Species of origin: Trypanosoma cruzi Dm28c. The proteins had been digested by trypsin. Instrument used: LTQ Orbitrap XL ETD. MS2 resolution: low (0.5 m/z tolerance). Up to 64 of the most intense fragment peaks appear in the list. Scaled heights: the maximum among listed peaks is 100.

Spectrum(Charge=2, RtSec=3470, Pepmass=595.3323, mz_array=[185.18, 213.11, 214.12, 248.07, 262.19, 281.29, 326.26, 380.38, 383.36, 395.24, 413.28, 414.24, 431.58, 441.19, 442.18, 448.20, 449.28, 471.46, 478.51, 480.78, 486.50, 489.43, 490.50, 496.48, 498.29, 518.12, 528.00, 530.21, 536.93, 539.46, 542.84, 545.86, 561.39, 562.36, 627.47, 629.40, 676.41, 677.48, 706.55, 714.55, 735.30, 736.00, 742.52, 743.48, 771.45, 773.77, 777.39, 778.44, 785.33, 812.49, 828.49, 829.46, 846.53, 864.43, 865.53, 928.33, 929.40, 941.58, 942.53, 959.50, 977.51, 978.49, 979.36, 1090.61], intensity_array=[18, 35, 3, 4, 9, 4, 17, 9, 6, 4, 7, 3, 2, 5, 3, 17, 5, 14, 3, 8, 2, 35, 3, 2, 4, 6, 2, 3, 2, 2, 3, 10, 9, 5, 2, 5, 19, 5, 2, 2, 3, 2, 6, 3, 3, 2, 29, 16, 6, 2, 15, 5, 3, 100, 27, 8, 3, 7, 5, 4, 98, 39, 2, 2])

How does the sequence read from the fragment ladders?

Taking the precursor at m/z 595.3323 with its charge of 2+, we get a neutral mass of 1188.650 Da.

y fragments, read from the C-terminus, starting with one water and one proton (19.018):
y2 262.19: +243.17 = tentatively D + K/Q, or E + N, or G + W, or R + S, order unknown
y3 448.20: +186.01 = W
y4 561.39: +113.19 = L/I
y5 676.41: +115.02 = D
y6 777.39: +100.98 = T
y7 864.43: +87.04 = S
y8 977.51: +113.08 = L/I
y9 1090.61: +113.10 = L/I
Difference between MH+ and the last y ion: 99.05 = V

For the b series, read from the N-terminus and start from a proton (1.007):
b2 213.11: +212.10 = tentatively D + P, or L/I + V, order unknown
b3 326.26: +113.15 = L/I
b4 413.28: +87.02 = S
b6 629.40: +216.12 = tentatively D + T, or E + S, order unknown
b7 742.52: +113.12 = L/I
Going from the last b ion to the whole peptide (MH+ minus water): 429.13 = a gap that this step does not resolve

Together the steps give VLLSTDLW[gap 243.17], with each open stretch written as its mass. I and L are not distinguished.

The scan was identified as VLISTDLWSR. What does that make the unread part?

SR accounts for the 243.17 gap (calc. 243.133).
Calculated mass 1188.650 Da; observed 1188.650 Da.

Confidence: firm, 99%
Fragment annotation: y7+ = 864.43 | y8+ = 977.51 | y8+ iso1 = 978.49 | b2+ = 213.11 | y8++ = 489.43 | y6+ = 777.39 | y7+ iso1 = 865.53 | y5+ = 676.41 | a2+ = 185.18 | b3+ = 326.26 | y3+ = 448.20 | y6+ iso1 = 778.44 | y9++ = 545.86 | y4+ = 561.39 | y2+ = 262.19 | y6-H2O++ = 380.38 | b4+ = 413.28 | b7+ = 742.52 | y5+ iso1 = 677.48 | y3+ iso1 = 449.28 | y4+ iso1 = 562.36 | b6+ = 629.40 | b4-H2O+ = 395.24 | y8-H2O+ = 959.50 | b7+ iso1 = 743.48 | y9+ = 1090.61